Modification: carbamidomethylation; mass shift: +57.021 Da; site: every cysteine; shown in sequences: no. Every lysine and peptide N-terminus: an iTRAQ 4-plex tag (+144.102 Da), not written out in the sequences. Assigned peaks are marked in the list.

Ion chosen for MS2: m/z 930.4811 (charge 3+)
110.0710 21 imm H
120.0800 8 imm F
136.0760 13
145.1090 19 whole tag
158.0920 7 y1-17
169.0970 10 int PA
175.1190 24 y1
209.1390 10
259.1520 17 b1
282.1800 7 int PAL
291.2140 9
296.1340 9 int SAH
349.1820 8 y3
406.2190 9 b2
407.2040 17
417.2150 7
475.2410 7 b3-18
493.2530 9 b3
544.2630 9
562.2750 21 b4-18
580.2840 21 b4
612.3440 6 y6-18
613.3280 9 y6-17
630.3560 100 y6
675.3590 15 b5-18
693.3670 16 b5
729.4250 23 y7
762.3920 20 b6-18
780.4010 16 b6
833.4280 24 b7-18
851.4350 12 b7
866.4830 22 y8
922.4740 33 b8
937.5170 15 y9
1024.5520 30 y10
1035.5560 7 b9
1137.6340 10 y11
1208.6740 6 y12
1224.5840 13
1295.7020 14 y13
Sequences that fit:
* NFSSISAALEDSQSALSAHVPALSSR	99%
PTMs: only the fixed ones
Calculated monoisotopic mass: 2788.4113 Da
Error: +3.6 ppm
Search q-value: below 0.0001
Protein: Conserved oligomeric Golgi complex subunit 2 (Cog2, Q921L5)
Taxon: Mus musculus
Order taken from the database: E10-Q13, P21-L23

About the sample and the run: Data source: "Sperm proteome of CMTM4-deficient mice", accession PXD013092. Sample source (organism): Mus musculus. Conditions of this sample: material: sperm; itraq mix: Cmtm4 knockout and wild type. Proteolysis: trypsin. The mass spectrometer was Q Exactive.